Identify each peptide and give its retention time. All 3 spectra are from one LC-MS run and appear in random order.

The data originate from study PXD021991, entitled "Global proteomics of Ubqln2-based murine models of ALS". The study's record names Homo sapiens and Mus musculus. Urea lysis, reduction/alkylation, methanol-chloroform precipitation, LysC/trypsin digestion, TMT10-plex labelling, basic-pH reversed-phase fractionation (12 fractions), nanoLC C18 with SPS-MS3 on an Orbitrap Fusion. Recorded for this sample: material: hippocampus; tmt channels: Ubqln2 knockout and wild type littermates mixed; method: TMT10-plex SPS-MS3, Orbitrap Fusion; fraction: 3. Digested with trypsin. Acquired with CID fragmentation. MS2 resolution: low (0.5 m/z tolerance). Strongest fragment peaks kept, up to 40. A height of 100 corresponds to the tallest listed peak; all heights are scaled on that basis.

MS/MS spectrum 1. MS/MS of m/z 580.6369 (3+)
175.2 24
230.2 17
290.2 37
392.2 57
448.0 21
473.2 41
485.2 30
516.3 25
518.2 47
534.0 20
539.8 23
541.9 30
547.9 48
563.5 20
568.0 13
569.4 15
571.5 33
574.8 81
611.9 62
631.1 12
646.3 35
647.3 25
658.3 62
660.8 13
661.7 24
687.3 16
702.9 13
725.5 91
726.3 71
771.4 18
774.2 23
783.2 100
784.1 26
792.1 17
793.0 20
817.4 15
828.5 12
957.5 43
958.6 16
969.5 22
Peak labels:
175.2 → y1
290.2 → y2
518.2 → y4
646.3 → y5
392.2 → y6++
969.5 → y8
485.2 → y8++
541.9 → y9++
658.3 → b4
771.4 → b5
828.5 → b6
957.5 → b7
547.9 → b8++
611.9 → b9++
661.7 → b10++
783.2 → y6 or b12++
574.8 → p-H2O+++
958.6 → b7 isotope
Ranked matches: {"[+229.1629]-SMPLIGEHQVEDR": "99%"}
Eluted at 74.3 min

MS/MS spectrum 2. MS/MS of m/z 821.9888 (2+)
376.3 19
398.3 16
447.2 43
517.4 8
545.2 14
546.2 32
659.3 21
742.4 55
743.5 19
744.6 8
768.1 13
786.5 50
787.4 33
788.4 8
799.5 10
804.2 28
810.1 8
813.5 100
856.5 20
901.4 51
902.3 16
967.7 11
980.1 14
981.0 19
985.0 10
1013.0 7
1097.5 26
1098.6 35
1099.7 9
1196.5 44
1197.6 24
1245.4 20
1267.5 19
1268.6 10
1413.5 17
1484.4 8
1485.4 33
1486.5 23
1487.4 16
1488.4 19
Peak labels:
376.3 → y1
447.2 → y2
546.2 → y3
742.4 → y5
856.5 → y6
1098.6 → y8
398.3 → b2
545.2 → b3
659.3 → b4
901.4 → b6
1097.5 → b8
1196.5 → b9
1267.5 → b10
517.4 → a3
743.5 → y5 isotope
902.3 → b6 isotope
1099.7 → y8 isotope
1197.6 → b9 isotope
1268.6 → b10 isotope
Ranked matches: {"[+229.1629]-PAFNQNPVVAK[+229.1629]": "99%"}
Eluted at 94.4 min

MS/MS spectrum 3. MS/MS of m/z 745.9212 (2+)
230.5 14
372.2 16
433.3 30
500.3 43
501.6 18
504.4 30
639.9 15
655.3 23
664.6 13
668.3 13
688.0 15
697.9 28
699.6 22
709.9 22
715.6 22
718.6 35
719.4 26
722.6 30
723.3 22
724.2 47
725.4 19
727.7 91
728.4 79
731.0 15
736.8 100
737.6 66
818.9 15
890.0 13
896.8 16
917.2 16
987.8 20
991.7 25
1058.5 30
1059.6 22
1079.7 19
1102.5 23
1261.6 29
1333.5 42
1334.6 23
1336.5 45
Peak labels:
433.3 → y2
504.4 → y3
991.7 → y8
372.2 → b2
500.3 → b3
715.6 → b5
1058.5 → b9
1102.5 → y9-NH3
736.8 → p-H2O++
1059.6 → b9 isotope
Ranked matches: {"[+229.1629]-AAQTNSNAAGK[+229.1629]": "99%"}
Eluted at 14.2 min